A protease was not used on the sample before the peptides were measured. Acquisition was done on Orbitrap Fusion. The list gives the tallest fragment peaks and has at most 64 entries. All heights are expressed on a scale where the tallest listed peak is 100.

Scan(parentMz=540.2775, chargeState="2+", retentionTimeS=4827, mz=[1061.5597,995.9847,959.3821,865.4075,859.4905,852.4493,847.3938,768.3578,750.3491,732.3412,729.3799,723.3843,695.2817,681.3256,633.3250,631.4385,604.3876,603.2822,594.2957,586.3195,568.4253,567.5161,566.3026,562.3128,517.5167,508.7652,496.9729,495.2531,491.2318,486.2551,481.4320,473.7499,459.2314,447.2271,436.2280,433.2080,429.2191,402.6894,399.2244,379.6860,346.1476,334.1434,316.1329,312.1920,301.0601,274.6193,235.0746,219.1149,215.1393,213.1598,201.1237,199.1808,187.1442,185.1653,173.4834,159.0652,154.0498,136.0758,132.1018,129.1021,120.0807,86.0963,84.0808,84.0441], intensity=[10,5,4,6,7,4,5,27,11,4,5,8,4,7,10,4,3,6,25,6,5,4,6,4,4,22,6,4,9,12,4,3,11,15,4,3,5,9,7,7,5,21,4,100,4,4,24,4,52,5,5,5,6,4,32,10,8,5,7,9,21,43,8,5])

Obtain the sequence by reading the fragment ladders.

Given a precursor m/z of 540.2775 and a charge of 2+, the neutral mass equals 1078.540 Da.

y ions, from the C-terminus, starting at water plus a proton (19.018):
y2 215.1393: +196.1215 = a gap consistent with P + V
y3 312.1920: +97.0527 = P
y4 399.2244: +87.0324 = S
y5 486.2551: +87.0307 = S
y6 633.3250: +147.0699 = F
What remains between the final y ion and the whole peptide (MH+)? 446.22 = an unresolved gap

The b-ion series, read from the N-terminus, with a start of 1.007 (one proton):
b2 235.0746: +234.0673 = a gap consistent with C + M, or M(+15.99) + S
b3 334.1434: +99.0688 = V
b4 447.2271: +113.0837 = L/I
b5 594.2957: +147.0686 = F
b6 681.3256: +87.0299 = S
b7 768.3578: +87.0322 = S
b8 865.4075: +97.0497 = P
Whole peptide (MH+, less water) minus the last b ion: 196.13 = a gap consistent with P + V

Reading, N- to C-terminus: <234.0673>VLFSSP<196.1215> (unresolved stretches are given as masses). Any L could be I.

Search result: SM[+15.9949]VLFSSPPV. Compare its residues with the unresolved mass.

- SM[+15.9949]: calculated 234.067, observed 234.0673
- PV: calculated 196.121, observed 196.1215
Total: 1078.537 Da calculated, 1078.540 Da from the precursor.

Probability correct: 0.99
Fragment annotation:
* 86.10 = L/I immonium
* 120.08 = F immonium
* 185.17 = int(VL-CO)
* 213.16 = int(VL)
* 215.14 = y2
* 235.07 = b2
* 312.19 = y3
* 316.13 = b3-H2O
* 334.14 = b3
* 399.22 = y4
* 429.22 = b4-H2O
* 447.23 = b4
* 486.26 = y5
* 566.30 = a5
* 594.30 = b5
* 633.33 = y6
* 681.33 = b6
* 750.35 = b7-H2O
* 768.36 = b7
* 847.39 = b8-H2O
* 865.41 = b8